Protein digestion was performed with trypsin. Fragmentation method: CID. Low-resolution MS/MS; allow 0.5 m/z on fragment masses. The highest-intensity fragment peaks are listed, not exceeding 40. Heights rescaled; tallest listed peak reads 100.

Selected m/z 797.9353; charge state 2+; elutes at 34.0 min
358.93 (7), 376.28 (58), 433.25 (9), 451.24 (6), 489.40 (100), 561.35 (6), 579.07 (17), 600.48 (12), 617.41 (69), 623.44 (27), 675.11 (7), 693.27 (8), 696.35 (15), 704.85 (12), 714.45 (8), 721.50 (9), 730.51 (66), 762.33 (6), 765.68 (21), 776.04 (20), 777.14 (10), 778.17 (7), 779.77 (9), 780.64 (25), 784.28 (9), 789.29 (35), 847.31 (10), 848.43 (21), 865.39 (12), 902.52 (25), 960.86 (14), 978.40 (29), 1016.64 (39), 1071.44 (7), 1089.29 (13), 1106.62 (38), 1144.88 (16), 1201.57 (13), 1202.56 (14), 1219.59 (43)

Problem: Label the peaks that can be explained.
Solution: y1 at 376.28; b4-H2O at 433.25; b4 at 451.24; y2 at 489.40; b5-H2O at 561.35; y3-NH3 at 600.48; y3 at 617.41; y9++ at 623.44; b6 at 693.27; y10++ at 704.85; y4 at 730.51; y11++ at 762.33; prec-H2O++ at 789.29; b8-H2O at 847.31; b8-NH3 at 848.43; b8 at 865.39; y6 at 902.52; b9 at 978.40; y7 at 1016.64; b10 at 1106.62; y8 at 1144.88; b11-H2O at 1201.57; b11-NH3 at 1202.56; b11 at 1219.59

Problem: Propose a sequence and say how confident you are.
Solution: {"ADYTQNTALQLK[TMT6plex]": "99%"}

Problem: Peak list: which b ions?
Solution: b4, b6, b8, b9, b10 and b11.

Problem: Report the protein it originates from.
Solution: Protein SLFN14 (Slfn14, V9GXG1, Mus musculus), residues 473 to 484 (other genes whose proteins hold it: 2).